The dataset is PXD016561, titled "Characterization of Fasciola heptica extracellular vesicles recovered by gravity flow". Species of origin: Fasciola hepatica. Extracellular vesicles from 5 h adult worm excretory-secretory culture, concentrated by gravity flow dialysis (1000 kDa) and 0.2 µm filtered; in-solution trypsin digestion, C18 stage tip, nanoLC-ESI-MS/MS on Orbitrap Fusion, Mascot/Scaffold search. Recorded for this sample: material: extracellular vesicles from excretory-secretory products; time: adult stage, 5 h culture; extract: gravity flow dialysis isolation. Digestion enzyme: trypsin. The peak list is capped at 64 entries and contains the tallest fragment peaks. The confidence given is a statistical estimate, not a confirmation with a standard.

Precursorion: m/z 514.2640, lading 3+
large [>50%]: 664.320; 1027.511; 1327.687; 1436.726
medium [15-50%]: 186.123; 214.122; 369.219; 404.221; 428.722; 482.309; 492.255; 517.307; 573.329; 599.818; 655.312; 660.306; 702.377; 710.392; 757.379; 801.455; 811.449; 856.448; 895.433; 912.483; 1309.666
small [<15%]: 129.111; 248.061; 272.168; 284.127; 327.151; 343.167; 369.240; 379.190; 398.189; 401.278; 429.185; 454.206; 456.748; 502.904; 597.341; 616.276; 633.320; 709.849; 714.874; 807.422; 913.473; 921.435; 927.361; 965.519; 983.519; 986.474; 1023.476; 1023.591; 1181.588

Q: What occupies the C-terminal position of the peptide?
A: It is arginine (R).

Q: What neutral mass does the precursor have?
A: 1539.770 Da, the result of (m/z minus 1.00728) times 3.

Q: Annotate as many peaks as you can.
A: 573.329 (y(5)), 710.392 (y(6)), 811.449 (y(7)), 912.483 (y(8)), 456.748 (y(8)++), 983.519 (y(9)), 599.818 (y(11)++), 214.122 (b(2)), 343.167 (b(3)), 965.519 (y(9)-H2O), 1181.588 (y(11)-NH3), 1309.666 (y(12)-H2O), 186.123 (a(2))

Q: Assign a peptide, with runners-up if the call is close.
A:
1. NVENTATTHGDILR (confidence 99%)

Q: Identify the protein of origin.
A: Rab effector MyRIP (D915_000862, A0A4E0RXT5), residues 709 to 722.

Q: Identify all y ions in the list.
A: y5, y6, y7, y8, y9 and y11.

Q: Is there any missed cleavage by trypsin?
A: Zero missed sites.

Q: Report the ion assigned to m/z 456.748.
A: m/z 456.748 = y(8)++; the last 8 residues (TTHGDILR), charge 2+.